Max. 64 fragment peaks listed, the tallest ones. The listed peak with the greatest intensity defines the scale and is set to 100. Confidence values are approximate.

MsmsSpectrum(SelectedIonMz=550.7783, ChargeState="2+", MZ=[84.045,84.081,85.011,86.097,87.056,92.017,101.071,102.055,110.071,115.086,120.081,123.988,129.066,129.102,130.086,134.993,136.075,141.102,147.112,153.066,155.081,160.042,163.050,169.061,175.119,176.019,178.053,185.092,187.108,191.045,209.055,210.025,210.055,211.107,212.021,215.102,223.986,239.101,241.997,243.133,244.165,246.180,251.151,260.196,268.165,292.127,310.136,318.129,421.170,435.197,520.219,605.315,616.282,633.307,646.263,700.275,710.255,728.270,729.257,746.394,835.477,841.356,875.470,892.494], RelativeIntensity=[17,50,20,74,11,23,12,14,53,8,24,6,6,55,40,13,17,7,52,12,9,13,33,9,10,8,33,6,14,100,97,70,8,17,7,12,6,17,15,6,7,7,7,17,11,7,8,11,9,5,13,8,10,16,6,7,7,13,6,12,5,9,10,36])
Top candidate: EGGPNNHLLK with a sodium ion in place of a proton (+21.982 Da); the site is not settled
Confidence in the match: strong, 90%
Protein match: Carboxypeptidase E (CPE, P16870) | Location: 204-213 | Species: Homo sapiens | Observed mass: 1099.542 Da
Explained peaks:
| m/z | ion |
|---|---|
| 147.11 | y1 |
| 260.20 | y2 |
| 835.48 | y7 |
| 892.49 | y8 |
| 209.06 | b2 |
| 728.27 | b7 |
| 841.36 | b8 |
| 129.10 | y1-H2O |
| 130.09 | y1-NH3 |
| 875.47 | y8-NH3 |
| 191.05 | b2-H2O |
| 710.26 | b7-H2O |
| 700.28 | a7 |
| 155.08 | internal GP |
| 251.15 | internal HL |
| 84.08 | imm(K-NH3) |
| 86.10 | imm(L/I) |
| 87.06 | imm(N) |
| 110.07 | imm(H) |

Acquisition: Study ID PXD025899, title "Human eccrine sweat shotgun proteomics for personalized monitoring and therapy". Species of origin: Homo sapiens. Recorded for this sample: material: eccrine sweat; clinical group: healthy. Proteins were digested with trypsin. Mass spectrometer used: Q Exactive Plus. These are deconvoluted peaks, so an ion of higher charge, the precursor included, can appear at its 1+ m/z.